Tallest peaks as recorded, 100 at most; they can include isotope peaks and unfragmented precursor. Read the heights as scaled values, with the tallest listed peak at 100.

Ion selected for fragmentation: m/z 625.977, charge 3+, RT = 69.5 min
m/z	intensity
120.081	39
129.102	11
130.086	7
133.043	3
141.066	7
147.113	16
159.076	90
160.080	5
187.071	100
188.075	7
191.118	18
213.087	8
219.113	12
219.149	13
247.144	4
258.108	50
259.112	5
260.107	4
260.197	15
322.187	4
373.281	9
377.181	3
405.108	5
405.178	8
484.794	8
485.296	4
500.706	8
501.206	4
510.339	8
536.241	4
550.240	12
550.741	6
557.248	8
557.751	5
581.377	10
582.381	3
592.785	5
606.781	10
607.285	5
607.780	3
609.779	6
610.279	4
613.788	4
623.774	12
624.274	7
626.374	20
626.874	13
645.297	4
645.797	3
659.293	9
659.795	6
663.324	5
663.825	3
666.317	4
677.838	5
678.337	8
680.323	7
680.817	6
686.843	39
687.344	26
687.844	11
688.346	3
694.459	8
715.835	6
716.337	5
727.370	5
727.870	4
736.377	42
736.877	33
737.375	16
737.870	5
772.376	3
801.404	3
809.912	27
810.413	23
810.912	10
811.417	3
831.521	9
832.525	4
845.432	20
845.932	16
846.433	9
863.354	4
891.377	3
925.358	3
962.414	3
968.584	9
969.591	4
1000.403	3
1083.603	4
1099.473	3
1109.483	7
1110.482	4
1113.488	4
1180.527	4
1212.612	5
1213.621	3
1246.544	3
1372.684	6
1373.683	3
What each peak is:
147.113 y1+
260.197 y2+
373.281 y3+
510.339 y4+
581.377 y5+
694.459 y6+
831.521 y7+
968.584 y8+
484.794 y8++
1083.603 y9+
1372.684 y11+
686.843 y11++
736.377 y12++
809.912 y13++
845.432 y14++
187.071 b2+
258.108 b3+
405.178 b4+
129.102 y1-H2O+
130.086 y1-NH3+
677.838 y11-H2O++
727.370 y12-H2O++
801.404 y13-NH3++
159.076 a2+
377.181 a4+
191.118 internal AF-CO
219.113 internal AF
219.149 internal FV-CO
247.144 internal FV
260.107 internal VC[Carbamidomethyl]
322.187 internal HIA
405.108 internal C[Carbamidomethyl]ED
120.081 imm. F
133.043 imm. C(cam)
160.080 a2+ isotope
188.075 b2+ isotope
259.112 b3+ isotope
485.296 y8++ isotope
582.381 y5+ isotope
678.337 y11-H2O++ isotope
687.344 y11++ isotope
687.844 y11++ 2nd isotope
688.346 y11++ 3rd isotope
727.870 y12-H2O++ isotope
736.877 y12++ isotope
737.375 y12++ 2nd isotope
737.870 y12++ 3rd isotope
810.413 y13++ isotope
810.912 y13++ 2nd isotope
811.417 y13++ 3rd isotope
832.525 y7+ isotope
845.932 y14++ isotope
846.433 y14++ 2nd isotope
969.591 y8+ isotope
1373.683 y11+ isotope
Peptide call: DAAFVC[Carbamidomethyl]EDHHIAHLIK, probability 0.99
PTMs: carbamidomethylation on C6; Molecular formula: C83H126N24O24S; Calculated monoisotopic mass: 1874.9098 Da; Explained intensity: 76%; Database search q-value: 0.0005; Neutral mass: 1874.909 Da; Stretches of unproven order: D1-A2, C6-E7

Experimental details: Sample species: Dicentrarchus labrax. Sample conditions: material: blood serum. Protein digestion was performed with trypsin. Data acquired on Orbitrap Exploris 480.